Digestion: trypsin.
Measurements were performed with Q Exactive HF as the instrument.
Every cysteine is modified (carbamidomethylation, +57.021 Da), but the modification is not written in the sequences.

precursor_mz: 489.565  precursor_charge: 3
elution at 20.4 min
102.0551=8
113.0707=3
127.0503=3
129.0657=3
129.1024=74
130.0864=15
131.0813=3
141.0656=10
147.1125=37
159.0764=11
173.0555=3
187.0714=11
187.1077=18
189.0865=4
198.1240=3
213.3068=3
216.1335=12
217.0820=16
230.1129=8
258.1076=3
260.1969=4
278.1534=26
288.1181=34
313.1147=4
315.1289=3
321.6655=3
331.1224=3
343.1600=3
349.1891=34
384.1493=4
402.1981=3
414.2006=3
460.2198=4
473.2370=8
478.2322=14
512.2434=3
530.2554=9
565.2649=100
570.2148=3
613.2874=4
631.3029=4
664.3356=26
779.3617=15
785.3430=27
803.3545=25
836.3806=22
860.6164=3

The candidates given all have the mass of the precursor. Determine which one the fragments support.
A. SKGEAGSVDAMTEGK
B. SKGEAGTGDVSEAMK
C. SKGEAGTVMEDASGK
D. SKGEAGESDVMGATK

B
The counts of b and y ions that match are 6 for A, 14 for B, 7 for C and 5 for D.

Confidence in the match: 0.99
Interpreted peaks:
147.11  y1
278.15  y2
349.19  y3
478.23  y4
565.26  y5
664.34  y6
779.36  y7
836.38  y8
216.13  b2
402.20  b4
473.24  b5
530.26  b6
631.30  b7
803.35  b9
129.10  y1-18
130.09  y1-17
460.22  y4-18
198.12  b2-18
512.24  b6-18
613.29  b7-18
785.34  b9-18
129.07  internal-AG
131.08  internal-GT-28
141.07  internal-GT-18
159.08  internal-GT
173.06  internal-GD
187.07  internal-GE
187.11  internal-VS
189.09  internal-SE-28
217.08  internal-SE
230.11  internal-AGT
258.11  internal-GEA
288.12  internal-SEA
315.13  internal-GEAG
331.12  internal-GTGD
102.06  E immonium